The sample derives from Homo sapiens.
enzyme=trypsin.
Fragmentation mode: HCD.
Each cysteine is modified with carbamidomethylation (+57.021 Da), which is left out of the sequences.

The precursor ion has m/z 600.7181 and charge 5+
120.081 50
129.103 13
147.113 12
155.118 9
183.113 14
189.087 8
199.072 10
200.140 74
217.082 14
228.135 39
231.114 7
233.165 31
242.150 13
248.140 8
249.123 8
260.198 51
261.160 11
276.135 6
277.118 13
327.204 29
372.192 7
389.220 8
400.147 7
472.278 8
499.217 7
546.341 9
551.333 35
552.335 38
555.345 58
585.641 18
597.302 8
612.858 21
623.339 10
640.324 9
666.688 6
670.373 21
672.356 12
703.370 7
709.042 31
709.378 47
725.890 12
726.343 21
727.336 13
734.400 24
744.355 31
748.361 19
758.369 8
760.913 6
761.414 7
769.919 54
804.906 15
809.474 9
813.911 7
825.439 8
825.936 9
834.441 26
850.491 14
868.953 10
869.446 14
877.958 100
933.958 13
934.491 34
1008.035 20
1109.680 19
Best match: NLVGSGSEIQFLSEAQDDPQKRKPDIK
Assignment confidence: high
Mods: none | Calculated mass: 2998.5360 Da | Error: +6.0 ppm | Explained intensity: 70% | Protein's organism: Homo sapiens | Observed mass: 2998.554 Da | Order not shown by the fragments: N1-L2, G4-E8, I9-Q10, P19-K23, P24-D25
Fragment annotation: 120.081 imm F, 129.103 y1-H2O, 147.113 y1, 189.087 SE-CO internal, 199.072 SE-H2O internal, 200.140 a2, 217.082 SE internal, 228.135 b2, 233.165 FL-CO internal, 242.150 IQ internal, 248.140 QF-CO internal, 260.198 y2, 261.160 FL internal, 276.135 QF internal, 327.204 b3, 389.220 IQF internal, 472.278 y4, 546.341 y9-H2O^2+, 555.345 y9^2+, 585.641 y15^3+, 612.858 y10^2+, 623.339 y16^3+, 670.373 y11^2+, 672.356 y17^3+, 725.890 y12-NH3^2+, 726.343 b8-H2O, 734.400 y12^2+, 744.355 b8, 760.913 y13-H2O^2+, 761.414 y13-NH3^2+, 769.919 y13^2+, 825.439 y14-H2O^2+, 825.936 y14-NH3^2+, 834.441 y14^2+, 868.953 y15-H2O^2+, 869.446 y15-NH3^2+, 877.958 y15^2+, 1008.035 y17^2+, 1109.680 y9